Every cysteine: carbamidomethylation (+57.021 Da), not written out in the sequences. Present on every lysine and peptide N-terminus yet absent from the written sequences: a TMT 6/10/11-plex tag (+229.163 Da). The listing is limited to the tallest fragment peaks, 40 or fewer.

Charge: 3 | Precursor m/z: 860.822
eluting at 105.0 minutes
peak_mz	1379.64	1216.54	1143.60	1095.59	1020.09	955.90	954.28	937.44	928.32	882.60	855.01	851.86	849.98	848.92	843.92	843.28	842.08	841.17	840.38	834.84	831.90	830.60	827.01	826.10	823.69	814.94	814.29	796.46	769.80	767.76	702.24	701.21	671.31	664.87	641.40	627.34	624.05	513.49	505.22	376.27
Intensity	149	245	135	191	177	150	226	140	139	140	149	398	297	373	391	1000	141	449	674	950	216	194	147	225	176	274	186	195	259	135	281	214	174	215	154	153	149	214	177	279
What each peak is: 376.27 is y1; 814.94 is b13^2+; 664.87 is b10^2+; 513.49 is y2; 641.40 is y3; 627.34 is y9^2+ or b9-H2O^2+; 955.90 is y15^2+; 855.01 is parent-H2O^3+; 882.60 is y5; 767.76 is y12-H2O^2+
Candidates:
#1 LQSIQETLQGTQAALQQHK (prob. 90%)
Modifications: only the fixed ones
Chemical formula: C106[13C]8H192N30[15N]2O35
Monoisotopic mass: 2579.4437 Da
Bonds covered: 7 of 18
Protein match: Myosin phosphatase Rho-interacting protein (Mprip, Q5SWZ5)
Precursor neutral mass: 2579.444 Da

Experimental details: Taxon: Mus musculus. Proteins were subjected to digestion with trypsin. Peptides were fragmented with CID. Fragment tolerance: 0.5 m/z.